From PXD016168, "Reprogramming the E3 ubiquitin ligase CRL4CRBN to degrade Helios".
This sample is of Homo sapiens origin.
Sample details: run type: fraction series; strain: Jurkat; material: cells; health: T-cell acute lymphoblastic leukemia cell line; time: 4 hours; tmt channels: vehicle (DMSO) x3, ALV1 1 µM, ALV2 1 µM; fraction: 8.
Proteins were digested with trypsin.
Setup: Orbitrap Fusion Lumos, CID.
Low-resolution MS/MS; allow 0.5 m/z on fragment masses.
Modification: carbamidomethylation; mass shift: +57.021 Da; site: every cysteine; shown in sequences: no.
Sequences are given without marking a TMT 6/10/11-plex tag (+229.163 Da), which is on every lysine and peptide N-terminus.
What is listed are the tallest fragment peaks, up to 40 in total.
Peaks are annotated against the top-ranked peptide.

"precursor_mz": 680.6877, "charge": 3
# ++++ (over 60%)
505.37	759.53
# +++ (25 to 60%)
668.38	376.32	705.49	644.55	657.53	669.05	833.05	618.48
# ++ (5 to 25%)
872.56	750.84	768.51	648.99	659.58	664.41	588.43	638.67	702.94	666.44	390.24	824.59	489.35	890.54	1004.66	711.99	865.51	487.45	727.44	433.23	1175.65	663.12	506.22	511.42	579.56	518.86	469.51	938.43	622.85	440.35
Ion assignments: y1 at 376.32; y2 at 505.37; y3 at 618.48; y4 at 705.49; y5 at 865.51; y5^2 at 433.23; y7^2 at 518.86; y9^2 at 657.53; b2 at 440.35; b3 at 511.42; b5 at 727.44; b6 at 890.54; b7 at 1004.66; b9 at 1175.65; b9^2 at 588.43; b10^2 at 668.38; b11^2 at 711.99; b12^2 at 768.51; b13^2 at 833.05; y2-H2O at 487.45; b6-H2O at 872.56; b9-H2O^2 at 579.56; b10-H2O^2 at 659.58; b11-H2O^2 at 702.94; b12-H2O^2 at 759.53; y2 13C at 506.22
Proposed sequence: PLATDYNGNCSLEK
Assignment confidence: 0.99
Formula: C82[13C]8H144N20[15N]2O29S
Calculated monoisotopic mass: 2039.0399 Da
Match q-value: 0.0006
Protein's organism: Homo sapiens
Observed mass: 2039.041 Da